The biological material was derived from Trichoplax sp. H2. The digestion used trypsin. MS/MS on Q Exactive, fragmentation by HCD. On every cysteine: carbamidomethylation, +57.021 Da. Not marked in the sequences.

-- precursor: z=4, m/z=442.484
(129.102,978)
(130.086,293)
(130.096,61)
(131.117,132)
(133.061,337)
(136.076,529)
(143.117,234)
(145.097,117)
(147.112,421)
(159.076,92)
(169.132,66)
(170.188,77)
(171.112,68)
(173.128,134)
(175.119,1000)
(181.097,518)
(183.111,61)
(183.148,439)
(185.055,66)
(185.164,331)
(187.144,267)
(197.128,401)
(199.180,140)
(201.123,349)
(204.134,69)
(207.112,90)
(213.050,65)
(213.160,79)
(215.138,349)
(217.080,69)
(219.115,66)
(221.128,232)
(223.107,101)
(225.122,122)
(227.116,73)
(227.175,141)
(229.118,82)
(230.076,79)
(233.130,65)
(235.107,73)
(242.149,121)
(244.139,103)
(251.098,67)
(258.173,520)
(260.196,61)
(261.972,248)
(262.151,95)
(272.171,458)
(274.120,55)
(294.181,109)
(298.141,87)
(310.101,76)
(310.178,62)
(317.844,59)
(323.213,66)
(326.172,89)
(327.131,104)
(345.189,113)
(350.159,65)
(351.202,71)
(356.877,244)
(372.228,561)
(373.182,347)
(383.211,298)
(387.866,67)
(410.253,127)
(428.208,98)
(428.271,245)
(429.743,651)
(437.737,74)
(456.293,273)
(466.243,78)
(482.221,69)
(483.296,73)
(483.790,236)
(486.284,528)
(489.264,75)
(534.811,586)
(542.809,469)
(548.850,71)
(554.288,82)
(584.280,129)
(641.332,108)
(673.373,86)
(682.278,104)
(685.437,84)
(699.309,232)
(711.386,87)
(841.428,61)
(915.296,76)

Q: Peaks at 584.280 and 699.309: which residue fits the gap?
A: They sit 115.029 apart, and that matches aspartate (D) (residue mass 115.027).

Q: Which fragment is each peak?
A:
175.119 → y_1 +R
258.173 → y_4²⁺ +LAR
372.228 → y_6²⁺ +ID
429.743 → y_7²⁺ +D
486.284 → y_8²⁺ +I
534.811 → y_9²⁺ +P
356.877 → y_9³⁺
244.139 → b_2 +SR
373.182 → b_3 +E
584.280 → b_5 +PN
699.309 → b_6 +D
350.159 → b_6²⁺
227.116 → b_2-NH3
682.278 → b_6-NH3
345.189 → a_3
326.172 → int(DPI)
327.131 → int(PND)

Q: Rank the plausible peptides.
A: {"SREPNDPIDIDLARR": "confident"}

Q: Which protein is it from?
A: Uncharacterized protein (TRIADDRAFT_21132, B3RNY6, Trichoplax adhaerens), residues 28 to 42.

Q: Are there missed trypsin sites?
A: Missed cleavages: 2; C-terminal to R2 and R14.

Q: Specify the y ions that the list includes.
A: y1, y4, y6, y7, y8 and y9.